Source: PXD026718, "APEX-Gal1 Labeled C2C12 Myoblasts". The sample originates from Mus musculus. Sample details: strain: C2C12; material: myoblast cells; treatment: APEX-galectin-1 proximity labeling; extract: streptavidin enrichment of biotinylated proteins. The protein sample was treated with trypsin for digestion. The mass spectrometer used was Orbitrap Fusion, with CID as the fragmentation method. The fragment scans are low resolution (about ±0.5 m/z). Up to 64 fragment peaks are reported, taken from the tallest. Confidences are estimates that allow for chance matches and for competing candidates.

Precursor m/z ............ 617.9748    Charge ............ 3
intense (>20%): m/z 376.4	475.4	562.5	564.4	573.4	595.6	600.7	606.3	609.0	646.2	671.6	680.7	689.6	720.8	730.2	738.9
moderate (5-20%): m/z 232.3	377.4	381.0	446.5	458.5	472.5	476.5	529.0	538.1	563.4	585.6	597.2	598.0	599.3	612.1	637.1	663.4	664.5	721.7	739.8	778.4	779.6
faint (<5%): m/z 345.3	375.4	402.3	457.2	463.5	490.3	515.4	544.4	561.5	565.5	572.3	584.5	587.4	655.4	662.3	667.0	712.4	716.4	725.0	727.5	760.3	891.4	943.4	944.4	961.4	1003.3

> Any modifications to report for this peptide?
Modified: yes (a TMT 6/10/11-plex tag on K14).

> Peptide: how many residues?
The peptide has 14 residues.

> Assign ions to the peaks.
376.4  y1
475.4  y2
562.5  y3
663.4  y4
778.4  y5
599.3  b5
727.5  b6
943.4  b8
472.5  b8++
595.6  b10++
646.2  b11++
689.6  b12++
738.9  b13++
458.5  y2-NH3
544.4  y3-H2O
637.1  b11-H2O++
612.1  precursor-H2O+++
377.4  y1 M+1
476.5  y2 M+1
664.5  y4 M+1
779.6  y5 M+1

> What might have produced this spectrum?
#1 FSVHQQSEMDTSVK(+229.16), 99%